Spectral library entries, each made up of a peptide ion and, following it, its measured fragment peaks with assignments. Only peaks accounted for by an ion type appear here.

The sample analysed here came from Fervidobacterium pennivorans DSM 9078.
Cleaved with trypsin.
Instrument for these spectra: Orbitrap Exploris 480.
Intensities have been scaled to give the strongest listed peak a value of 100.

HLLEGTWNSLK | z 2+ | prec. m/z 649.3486
129.102=25 = y1-H2O+
130.086=15 = y1-NH3+
147.113=25 = y1+
159.091=12 = imm. W
173.129=4 = SL-CO internal
201.123=3 = SL internal
202.082=3 = NS internal
223.155=100 = a2+
251.150=94 = b2+
260.197=8 = y2+
301.128=5 = WN internal
346.223=27 = b3-H2O+
364.234=8 = b3+
444.249=3 = y4-NH3+
461.271=12 = y4+
493.279=7 = b4+
510.748=4 = b9-H2O++
519.756=4 = b9++
633.337=5 = b6-H2O+
640.348=5 = prec-H2O++
640.841=5 = prec-NH3++
647.353=7 = y5+
651.345=9 = b6+
748.400=3 = y6+
805.418=21 = y7+
819.416=3 = b7-H2O+
837.424=7 = b7+
916.452=6 = y8-H2O+
934.462=26 = y8+
951.467=5 = b8+
1020.487=9 = b9-H2O+
1029.532=6 = y9-H2O+
1030.523=7 = y9-NH3+
1038.499=8 = b9+
1047.545=75 = y9+
1160.630=27 = y10+
Match confidence: 99%

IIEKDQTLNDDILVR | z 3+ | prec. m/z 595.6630
175.119=42 = y1+
199.180=93 = a2+
227.175=28 = b2+
274.188=13 = y2+
387.271=31 = y3+
500.355=36 = y4+
519.783=9 = b9-NH3++
615.384=38 = y5+
706.869=8 = y12-NH3++
715.376=18 = y12++
727.409=12 = b6+
730.410=36 = y6+
779.907=13 = y13++
810.435=17 = b7-H2O+
811.428=10 = b7-NH3+
827.430=17 = y7-NH3+
828.442=31 = b7+
836.445=9 = y14++
844.452=100 = y7+
957.534=19 = y8+
1058.587=19 = y9+
1186.638=9 = y10+
1284.645=8 = y11-NH3+
1301.672=14 = y11+
Match confidence: 99%

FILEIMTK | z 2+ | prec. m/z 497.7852
120.081=100 = imm. F
129.102=46 = y1-H2O+
130.086=5 = y1-NH3+
147.112=11 = y1+
199.180=4 = IL-CO internal
215.139=5 = LE-CO internal
227.174=3 = IL internal
230.150=4 = y2-H2O+
233.164=82 = a2+
243.133=19 = LE internal
248.161=15 = y2+
261.160=14 = b2+
356.217=19 = ILE internal
361.191=3 = y3-H2O+
379.201=17 = y3+
492.284=14 = y4+
603.318=4 = y5-H2O+
621.324=14 = y5+
716.398=4 = y6-H2O+
734.410=51 = y6+
847.492=6 = y7+
Match confidence: 99%

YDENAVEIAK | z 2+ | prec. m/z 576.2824
129.102=27 = y1-H2O+
130.086=8 = y1-NH3+
136.076=100 = imm. Y
147.113=18 = y1+
171.113=3 = AV internal
185.130=3 = IA internal
201.123=3 = y2-NH3+
218.150=13 = y2+
229.117=4 = VE internal
245.077=3 = DE internal
251.102=18 = a2+
279.097=19 = b2+
285.156=2 = NAV internal
300.157=3 = AVE internal
315.129=3 = ENA internal
331.233=8 = y3+
359.119=2 = DEN internal
413.239=3 = AVEI internal
414.195=5 = ENAV internal
430.156=5 = DENA internal
442.267=3 = y4-H2O+
460.276=12 = y4+
559.347=9 = y5+
630.383=8 = y6+
744.425=10 = y7+
873.467=14 = y8+
988.493=14 = y9+
Match confidence: 99%